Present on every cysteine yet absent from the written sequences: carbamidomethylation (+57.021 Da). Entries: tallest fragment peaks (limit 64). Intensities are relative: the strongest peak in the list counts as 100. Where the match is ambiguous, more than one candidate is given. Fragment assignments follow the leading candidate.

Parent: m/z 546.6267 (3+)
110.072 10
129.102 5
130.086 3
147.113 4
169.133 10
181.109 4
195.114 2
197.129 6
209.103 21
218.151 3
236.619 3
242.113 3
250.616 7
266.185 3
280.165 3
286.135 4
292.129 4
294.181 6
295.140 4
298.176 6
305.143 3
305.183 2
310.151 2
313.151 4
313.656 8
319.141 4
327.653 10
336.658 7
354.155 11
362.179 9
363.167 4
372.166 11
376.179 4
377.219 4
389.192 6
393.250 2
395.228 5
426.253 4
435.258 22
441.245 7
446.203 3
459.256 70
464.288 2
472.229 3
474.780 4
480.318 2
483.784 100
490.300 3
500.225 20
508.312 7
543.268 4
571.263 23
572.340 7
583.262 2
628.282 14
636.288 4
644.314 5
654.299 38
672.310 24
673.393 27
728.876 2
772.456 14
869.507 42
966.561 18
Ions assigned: 110.072 Imm-H, 129.102 y1-H2O, 130.086 y1-NH3, 147.113 y1, 169.133 internal-PV-CO, 181.109 a2, 195.114 internal-PP, 197.129 internal-PV, 209.103 b2, 218.151 y2, 242.113 internal-PGS, 250.616 b4++, 280.165 internal-PVT-H2O, 286.135 b5++, 292.129 internal-YQ, 294.181 internal-PPV, 298.176 internal-PVT, 305.183 y3, 313.151 internal-PGSA, 327.653 b6-H2O++, 336.658 b6++, 354.155 b3-H2O, 363.167 internal-AYQ, 372.166 b3, 376.179 b7-H2O++, 395.228 internal-TPPV, 426.253 y9-H2O++, 435.258 y9++, 441.245 y5-H2O, 459.256 y5, 472.229 a4, 474.780 y10-H2O++, 483.784 y10++, 500.225 b4, 508.312 internal-PPVTI, 543.268 a5, 571.263 b5, 572.340 y6, 644.314 a6, 654.299 b6-H2O, 672.310 b6, 673.393 y7, 772.456 y8, 869.507 y9, 966.561 y10
Sequence: HAYQATPPVTIPGSAK
Conf.: high, 99%
Modified residues: none; Molecular formula: C74H116N20O22; Error: +0.6 ppm; Matched intensity: 88%; Bond coverage: 13 of 15; Protein: Zinc finger protein 704 (ZNF704, Q6ZNC4); Residues: 306-321; Organism: Homo sapiens

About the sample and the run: Sample organism: Homo sapiens. Fragmented by HCD.